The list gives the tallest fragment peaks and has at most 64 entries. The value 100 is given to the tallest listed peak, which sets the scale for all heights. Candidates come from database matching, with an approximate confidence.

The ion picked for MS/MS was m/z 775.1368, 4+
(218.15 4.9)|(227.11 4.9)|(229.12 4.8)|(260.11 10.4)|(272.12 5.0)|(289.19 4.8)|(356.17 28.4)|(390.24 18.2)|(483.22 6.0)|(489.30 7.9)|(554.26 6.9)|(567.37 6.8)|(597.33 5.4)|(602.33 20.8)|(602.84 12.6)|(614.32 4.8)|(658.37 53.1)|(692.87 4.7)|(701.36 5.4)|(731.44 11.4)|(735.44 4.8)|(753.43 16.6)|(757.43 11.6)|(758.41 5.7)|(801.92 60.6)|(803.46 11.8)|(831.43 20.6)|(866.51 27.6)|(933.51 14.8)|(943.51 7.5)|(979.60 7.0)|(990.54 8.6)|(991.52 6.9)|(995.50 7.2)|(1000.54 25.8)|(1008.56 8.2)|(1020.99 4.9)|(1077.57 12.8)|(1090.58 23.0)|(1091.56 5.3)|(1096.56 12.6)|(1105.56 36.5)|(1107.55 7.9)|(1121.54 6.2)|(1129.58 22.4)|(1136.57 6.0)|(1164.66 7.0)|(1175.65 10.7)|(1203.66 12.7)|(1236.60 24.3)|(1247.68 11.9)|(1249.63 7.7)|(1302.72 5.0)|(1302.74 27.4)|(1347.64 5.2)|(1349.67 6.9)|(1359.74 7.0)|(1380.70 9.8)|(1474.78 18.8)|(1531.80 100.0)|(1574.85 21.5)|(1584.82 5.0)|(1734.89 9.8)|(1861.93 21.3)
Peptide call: FAHPERPALAIVGDGAMQMN[+0.9840]GMAELVTAAK
Confidence in the match: 95%
Other contenders: nothing close
Calculated monoisotopic mass: 3096.5195 Da
Precursor mass error: -0.4 ppm
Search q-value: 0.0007
Source protein: Thiamine pyrophosphate-containing protein YdaP (ydaP, A0ABY3YWH3)
Position in protein: 429-458
Precursor neutral mass: 3096.518 Da
Residues whose order the peaks leave open: F1-H3, E5-A8, L9-A10, M17-Q18, M22-A23, E24-L25, A29-K30
Assigned peaks:
218.15: y2+
227.11: b4++
260.11: internal-MQ
289.19: y3+
356.17: b3+
390.24: y4+
489.30: y5+
602.33: b11++
731.44: y7+
801.92: b16++
933.51: y9+
990.54: y10+
1090.58: b10+
1096.56: y22++
1105.56: y11+
1203.66: b11+
1236.60: y12+
1249.63: y25-H2O++
1302.74: b12+
1347.64: y13-NH3+
1359.74: b13+
1474.78: b14+
1531.80: b15+
1584.82: b16-H2O+
1861.93: b18+

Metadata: Organism(s): Streptomyces rimosus subsp. rimosus. Recorded for this sample: material: cells. The proteins had been digested by trypsin. Source instrument: Q Exactive HF. Peaks come from MaxQuant's processed lists, in which most multiply charged fragments are given as 1+.